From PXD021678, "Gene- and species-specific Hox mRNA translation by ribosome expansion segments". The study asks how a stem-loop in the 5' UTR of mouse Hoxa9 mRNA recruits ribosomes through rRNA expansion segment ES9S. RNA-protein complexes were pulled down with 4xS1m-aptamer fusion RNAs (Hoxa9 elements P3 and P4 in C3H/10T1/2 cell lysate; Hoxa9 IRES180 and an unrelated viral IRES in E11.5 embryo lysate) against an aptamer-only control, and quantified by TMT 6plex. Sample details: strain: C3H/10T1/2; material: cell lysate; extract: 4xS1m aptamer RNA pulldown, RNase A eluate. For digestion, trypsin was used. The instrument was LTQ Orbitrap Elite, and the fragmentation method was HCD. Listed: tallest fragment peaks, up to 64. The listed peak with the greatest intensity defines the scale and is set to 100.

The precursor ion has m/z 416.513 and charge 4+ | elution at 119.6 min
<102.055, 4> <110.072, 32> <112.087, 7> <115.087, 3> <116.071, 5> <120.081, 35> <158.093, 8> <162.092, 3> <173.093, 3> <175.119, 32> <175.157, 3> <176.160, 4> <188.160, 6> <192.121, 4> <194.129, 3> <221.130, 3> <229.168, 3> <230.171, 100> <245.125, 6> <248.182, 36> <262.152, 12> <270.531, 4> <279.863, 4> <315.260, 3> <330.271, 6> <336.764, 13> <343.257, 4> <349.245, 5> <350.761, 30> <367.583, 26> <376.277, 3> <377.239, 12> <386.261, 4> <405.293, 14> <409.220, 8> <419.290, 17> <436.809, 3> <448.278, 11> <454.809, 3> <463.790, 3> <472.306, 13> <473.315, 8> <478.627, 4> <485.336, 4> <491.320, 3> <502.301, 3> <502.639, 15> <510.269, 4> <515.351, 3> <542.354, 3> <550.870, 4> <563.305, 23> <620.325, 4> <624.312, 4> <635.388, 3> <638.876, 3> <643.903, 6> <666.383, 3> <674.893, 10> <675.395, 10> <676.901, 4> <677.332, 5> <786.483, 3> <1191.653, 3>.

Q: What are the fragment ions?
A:
175.12,y1 +R
550.87,y6²⁺
367.58,y6³⁺
643.90,y8²⁺ +AD
377.24,b1 +[+229.1629]-F
448.28,b2 +A
563.31,b3 +D
620.33,b4 +G
158.09,y1-NH3
515.35,y2-NH3
436.81,y3-NH3²⁺
485.34,y4-NH3²⁺
542.35,y6-NH3²⁺
635.39,y8-NH3²⁺
349.25,a1
112.09,R-NH3 immonium
120.08,F immonium
230.17,cleaved tag

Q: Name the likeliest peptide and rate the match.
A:
  [+229.1629]-FADGGPK[+229.1629]K[+229.1629]R - 99%